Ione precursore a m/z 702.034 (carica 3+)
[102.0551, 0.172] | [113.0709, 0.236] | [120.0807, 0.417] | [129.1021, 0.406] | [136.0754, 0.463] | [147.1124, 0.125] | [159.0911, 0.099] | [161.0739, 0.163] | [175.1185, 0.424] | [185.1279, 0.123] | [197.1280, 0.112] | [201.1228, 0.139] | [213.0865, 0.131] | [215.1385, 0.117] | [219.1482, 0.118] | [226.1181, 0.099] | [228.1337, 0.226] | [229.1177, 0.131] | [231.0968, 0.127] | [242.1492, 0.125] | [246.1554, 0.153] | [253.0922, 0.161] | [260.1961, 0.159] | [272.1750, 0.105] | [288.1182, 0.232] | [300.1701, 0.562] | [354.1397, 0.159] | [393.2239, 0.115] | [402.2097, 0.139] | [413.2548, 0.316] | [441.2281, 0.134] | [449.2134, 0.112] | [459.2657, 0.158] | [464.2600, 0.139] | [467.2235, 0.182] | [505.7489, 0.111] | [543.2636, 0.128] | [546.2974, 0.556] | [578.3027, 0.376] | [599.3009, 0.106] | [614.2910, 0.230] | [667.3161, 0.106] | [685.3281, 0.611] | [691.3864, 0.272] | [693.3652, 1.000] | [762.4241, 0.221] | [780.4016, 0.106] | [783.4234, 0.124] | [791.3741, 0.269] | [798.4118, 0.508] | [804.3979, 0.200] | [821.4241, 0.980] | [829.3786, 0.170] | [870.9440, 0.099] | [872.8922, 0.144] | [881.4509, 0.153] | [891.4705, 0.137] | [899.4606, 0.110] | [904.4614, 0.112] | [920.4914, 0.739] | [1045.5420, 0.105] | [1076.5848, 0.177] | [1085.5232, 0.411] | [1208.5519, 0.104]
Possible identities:
* DHTIFAITEGVVQFSNVAR (confidence 0.99)
Modifications: none
Chemical formula: C94H146N26O29
Matched intensity: 62%
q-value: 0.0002
Residues whose order the peaks leave open: D1-H2, N16-V17
Matched peaks: 102.06: E immonium, 120.08: F immonium, 175.12: y1, 185.13: int. AI, 197.13: int. TI-H2O, 213.09: int. TE-H2O, 215.14: int. TI, 228.13: int. VQ, 231.10: int. TE, 246.16: y2, 253.09: b2, 288.12: int. TEG, 354.14: b3, 402.21: y7-H2O²⁺, 441.23: b8-H2O²⁺, 449.21: b4-H2O, 459.27: y4, 467.22: b4, 505.75: b9-H2O²⁺, 543.26: b10²⁺, 546.30: y5, 614.29: b5, 667.32: b6-H2O, 685.33: b6, 693.37: y6, 780.40: b7-H2O, 798.41: b7, 804.40: y7-NH3, 821.42: y7, 881.45: b8-H2O, 899.46: b8, 920.49: y8, 1076.58: y10, 1085.52: b10

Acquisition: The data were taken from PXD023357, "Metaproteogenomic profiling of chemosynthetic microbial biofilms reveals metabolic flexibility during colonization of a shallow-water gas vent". Sample conditions: organism: microbial mat metagenome (Epsilon- and Gammaproteobacteria); material: filamentous microbial biofilm; setting: shallow-water marine gas vent, about 3 m depth; extract: total protein, Laemmli buffer and urea, in-gel trypsin digest; method: label-free nanoLC-MS/MS, C18, Q Exactive HF, data-dependent acquisition. The digestion used trypsin.